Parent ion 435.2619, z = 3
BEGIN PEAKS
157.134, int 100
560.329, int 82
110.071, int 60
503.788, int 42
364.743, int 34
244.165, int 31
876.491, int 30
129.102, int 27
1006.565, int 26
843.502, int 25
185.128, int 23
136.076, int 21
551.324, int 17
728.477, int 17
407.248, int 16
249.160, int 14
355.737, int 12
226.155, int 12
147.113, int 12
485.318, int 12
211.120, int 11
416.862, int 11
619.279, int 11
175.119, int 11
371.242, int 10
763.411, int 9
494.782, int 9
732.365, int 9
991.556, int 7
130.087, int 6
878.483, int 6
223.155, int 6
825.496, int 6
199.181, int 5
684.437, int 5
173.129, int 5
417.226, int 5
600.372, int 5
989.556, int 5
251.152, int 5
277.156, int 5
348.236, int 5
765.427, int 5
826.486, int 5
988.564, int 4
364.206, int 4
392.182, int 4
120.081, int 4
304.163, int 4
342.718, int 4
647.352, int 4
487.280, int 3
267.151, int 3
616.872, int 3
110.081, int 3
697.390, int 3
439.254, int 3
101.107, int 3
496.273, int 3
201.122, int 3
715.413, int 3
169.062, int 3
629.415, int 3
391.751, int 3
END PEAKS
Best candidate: AIIYDVRTKPK
How sure: secure
Modified residues: none
Elemental formula: C60H102N16O16
Mass error: -1.6 ppm
Explained intensity: 65%
Bonds covered: 8 of 10
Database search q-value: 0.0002
Source protein: Prohibitin-1 (PHB1, P40961)
Organism: Saccharomyces cerevisiae
Order not fixed by the main ion series: R7-K9
Marked peaks:
ion	m/z
K immonium	101.107
y1-18	129.102
y1-17	130.087
Y immonium	136.076
y1	147.113
a2	157.134
b2	185.128
y2-18	226.155
y2	244.165
int IY-28	249.160
int IY	277.156
y6-18^2+	355.737
y6^2+	364.743
int IYD	392.182
int VRTK	485.318
y8-18^2+	494.782
y8^2+	503.788
y9-18^2+	551.324
y9^2+	560.329
y10^2+	616.872
y5	629.415
y6	728.477
y7-18	825.496
y7	843.502
y8-18	988.564
y8	1006.565

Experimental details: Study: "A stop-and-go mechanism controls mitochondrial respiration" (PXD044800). Sample: Saccharomyces cerevisiae. Conditions of this sample: material: mitochondria. The proteins had been digested by trypsin. Measured on Orbitrap Exploris 480.